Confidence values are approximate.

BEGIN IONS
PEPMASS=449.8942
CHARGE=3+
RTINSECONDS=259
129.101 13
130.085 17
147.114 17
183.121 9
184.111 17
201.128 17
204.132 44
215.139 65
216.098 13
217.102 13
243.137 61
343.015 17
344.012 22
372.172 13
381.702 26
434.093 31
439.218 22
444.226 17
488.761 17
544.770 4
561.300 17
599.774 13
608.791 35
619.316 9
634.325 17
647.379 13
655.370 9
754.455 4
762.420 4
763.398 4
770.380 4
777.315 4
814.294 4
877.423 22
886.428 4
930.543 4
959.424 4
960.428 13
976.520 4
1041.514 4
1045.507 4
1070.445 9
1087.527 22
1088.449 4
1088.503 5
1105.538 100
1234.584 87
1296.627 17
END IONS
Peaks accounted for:
| m/z | ion |
|---|---|
| 1105.538 | y9 |
| 1234.584 | y10 |
| 215.139 | a2 |
| 243.137 | b2 |
| 608.791 | y10-H2O++ |
| 381.702 | y6++ |
| 439.218 | y7++ |
| 877.423 | y7 |
| 1087.527 | y9-H2O |
| 130.085 | y1-NH3 |
| 147.114 | y1 |
| 129.101 | y1-H2O |
| 372.172 | b3 |
| 647.379 | y5 |
| 1088.503 | y9-NH3 |
| 544.770 | y9-NH3++ |
Assignment: LEEVDDEDKKK
P(correct): 95%
Calculated mass: 1346.6565 Da
Precursor mass error: +3.1 ppm
Bond coverage: 7 of 10
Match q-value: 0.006
Order not fixed by the main ion series: E7-K10

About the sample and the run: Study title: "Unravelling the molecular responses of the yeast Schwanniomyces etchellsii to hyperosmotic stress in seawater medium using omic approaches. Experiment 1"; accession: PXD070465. The sample: organism: Schwanniomyces etchellsii; strain: CECT 11406; material: yeast cells. Peptides were produced with trypsin as the protease. The mass spectrometer was TripleTOF 6600+.